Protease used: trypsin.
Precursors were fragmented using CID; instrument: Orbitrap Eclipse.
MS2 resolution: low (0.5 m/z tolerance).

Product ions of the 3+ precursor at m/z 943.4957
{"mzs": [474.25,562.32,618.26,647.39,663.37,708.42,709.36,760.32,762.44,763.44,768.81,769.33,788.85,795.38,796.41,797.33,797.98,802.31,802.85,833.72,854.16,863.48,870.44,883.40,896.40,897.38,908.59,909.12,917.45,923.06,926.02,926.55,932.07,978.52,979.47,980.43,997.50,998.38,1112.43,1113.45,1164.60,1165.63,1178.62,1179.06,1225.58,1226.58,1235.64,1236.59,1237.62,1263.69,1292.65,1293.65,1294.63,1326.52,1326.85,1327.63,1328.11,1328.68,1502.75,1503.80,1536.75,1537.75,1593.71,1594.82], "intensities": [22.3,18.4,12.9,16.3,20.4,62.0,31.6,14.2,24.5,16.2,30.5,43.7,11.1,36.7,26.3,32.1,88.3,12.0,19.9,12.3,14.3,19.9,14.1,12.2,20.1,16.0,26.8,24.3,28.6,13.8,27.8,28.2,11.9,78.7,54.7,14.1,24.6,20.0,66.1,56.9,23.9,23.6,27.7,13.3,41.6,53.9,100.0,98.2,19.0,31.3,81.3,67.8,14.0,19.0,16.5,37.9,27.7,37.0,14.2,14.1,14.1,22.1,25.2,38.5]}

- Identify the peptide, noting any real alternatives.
  [TMTpro]-TGVTVTDWAGPLTLDTTSPHGLER
P(correct): 99%

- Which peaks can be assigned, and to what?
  [(474.25, "y4"), (562.32, "b3"), (663.37, "b4"), (708.42, "y6"), (709.36, "y6 13C"), (762.44, "b5"), (769.33, "y14++"), (795.38, "y7"), (797.33, "y15++"), (863.48, "b6"), (896.40, "y8"), (926.02, "y17++"), (978.52, "b7"), (979.47, "b7 13C"), (997.50, "y9"), (998.38, "y9 13C"), (1112.43, "y10"), (1113.45, "y10 13C"), (1164.60, "b8"), (1225.58, "y11"), (1235.64, "b9"), (1236.59, "b9 13C"), (1292.65, "b10"), (1293.65, "b10 13C"), (1326.52, "y12"), (1327.63, "b23++"), (1502.75, "b12"), (1503.80, "b12 13C"), (1536.75, "y14"), (1593.71, "y15")]

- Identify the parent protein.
  Sarcosine oxidase alpha subunit (KY5_7305, A0A291QLI4), residues 76 to 99.

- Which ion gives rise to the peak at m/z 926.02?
  That peak, m/z 926.02, is y17++: the last 17 residues (WAGPLTLDTTSPHGLER), charge 2+.

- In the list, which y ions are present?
  y4, y6, y7, y8, y9, y10, y11, y12, y14, y15 and y17.

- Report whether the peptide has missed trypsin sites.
  No missed sites.